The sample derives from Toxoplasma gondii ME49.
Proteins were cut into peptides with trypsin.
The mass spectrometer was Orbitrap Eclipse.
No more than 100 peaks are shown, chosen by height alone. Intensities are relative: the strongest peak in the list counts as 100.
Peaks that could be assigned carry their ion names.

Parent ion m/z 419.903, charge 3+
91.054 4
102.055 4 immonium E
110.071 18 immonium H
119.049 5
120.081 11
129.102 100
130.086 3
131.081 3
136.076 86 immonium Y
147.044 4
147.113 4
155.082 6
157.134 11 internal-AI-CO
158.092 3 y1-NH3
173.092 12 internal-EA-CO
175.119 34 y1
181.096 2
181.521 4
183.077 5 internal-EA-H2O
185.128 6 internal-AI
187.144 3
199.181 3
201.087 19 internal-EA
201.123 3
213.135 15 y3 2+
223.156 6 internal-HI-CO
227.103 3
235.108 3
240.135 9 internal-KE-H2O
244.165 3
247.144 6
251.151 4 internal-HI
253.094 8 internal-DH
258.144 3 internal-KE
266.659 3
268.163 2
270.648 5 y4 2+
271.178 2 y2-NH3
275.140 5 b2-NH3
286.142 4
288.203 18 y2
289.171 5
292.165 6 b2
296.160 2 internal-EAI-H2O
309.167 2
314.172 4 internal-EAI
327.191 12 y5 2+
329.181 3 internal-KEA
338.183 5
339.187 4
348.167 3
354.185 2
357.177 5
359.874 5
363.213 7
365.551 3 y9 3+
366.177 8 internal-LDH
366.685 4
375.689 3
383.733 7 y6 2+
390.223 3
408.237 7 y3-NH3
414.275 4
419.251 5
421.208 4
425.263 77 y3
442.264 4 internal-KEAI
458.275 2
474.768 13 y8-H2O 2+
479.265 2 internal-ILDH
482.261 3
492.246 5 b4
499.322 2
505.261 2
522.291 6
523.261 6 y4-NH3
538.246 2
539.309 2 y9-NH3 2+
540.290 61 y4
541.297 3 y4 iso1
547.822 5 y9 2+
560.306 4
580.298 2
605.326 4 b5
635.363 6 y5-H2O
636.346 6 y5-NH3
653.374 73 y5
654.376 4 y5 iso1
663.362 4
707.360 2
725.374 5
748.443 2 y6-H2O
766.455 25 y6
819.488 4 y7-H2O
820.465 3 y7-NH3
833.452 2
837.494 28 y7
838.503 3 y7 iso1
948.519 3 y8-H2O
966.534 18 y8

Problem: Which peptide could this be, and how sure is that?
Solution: YKEAILDHIR 0.99